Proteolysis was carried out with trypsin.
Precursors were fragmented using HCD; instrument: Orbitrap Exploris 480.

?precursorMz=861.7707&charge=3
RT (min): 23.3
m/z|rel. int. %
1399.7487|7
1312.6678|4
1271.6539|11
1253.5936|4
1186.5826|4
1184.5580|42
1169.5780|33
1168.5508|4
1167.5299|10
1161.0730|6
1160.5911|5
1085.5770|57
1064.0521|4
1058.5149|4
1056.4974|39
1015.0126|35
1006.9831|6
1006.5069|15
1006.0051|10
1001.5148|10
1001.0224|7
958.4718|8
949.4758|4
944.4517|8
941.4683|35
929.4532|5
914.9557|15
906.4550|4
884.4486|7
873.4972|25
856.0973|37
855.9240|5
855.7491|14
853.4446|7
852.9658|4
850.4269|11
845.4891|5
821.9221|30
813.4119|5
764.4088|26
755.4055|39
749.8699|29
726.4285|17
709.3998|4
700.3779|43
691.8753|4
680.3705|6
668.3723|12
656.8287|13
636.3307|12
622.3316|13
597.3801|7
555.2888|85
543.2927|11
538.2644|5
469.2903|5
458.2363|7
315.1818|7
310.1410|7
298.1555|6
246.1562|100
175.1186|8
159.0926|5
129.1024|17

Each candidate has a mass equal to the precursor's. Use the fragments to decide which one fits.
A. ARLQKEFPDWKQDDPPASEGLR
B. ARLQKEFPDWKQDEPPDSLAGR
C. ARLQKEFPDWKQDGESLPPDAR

C, ARLQKEFPDWKQDGESLPPDAR.

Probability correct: 99%
Fragment assignments: imm(W) = 159.0926; y1 = 175.1186; y2 = 246.1562; int PPD = 310.1410; int WK = 315.1818; y4 = 458.2363; b4 = 469.2903; y5-NH3 = 538.2644; b9++ = 543.2927; y5 = 555.2888; b5 = 597.3801; b10++ = 636.3307; y12++ = 656.8287; y6 = 668.3723; b11++ = 700.3779; b6-NH3 = 709.3998; b6 = 726.4285; y13++ = 749.8699; y7 = 755.4055; b12++ = 764.4088; b13-NH3++ = 813.4119; b13++ = 821.9221; b14++ = 850.4269; p-NH3+++ = 856.0973; b7 = 873.4972; y8 = 884.4486; b15++ = 914.9557; y9 = 941.4683; b16++ = 958.4718; b17-H2O++ = 1006.0051; b17-NH3++ = 1006.5069; b17++ = 1015.0126; y10 = 1056.4974; b9 = 1085.5770; b20-NH3++ = 1161.0730; y11-NH3 = 1167.5299; b20++ = 1169.5780; y11 = 1184.5580; b10 = 1271.6539; b11 = 1399.7487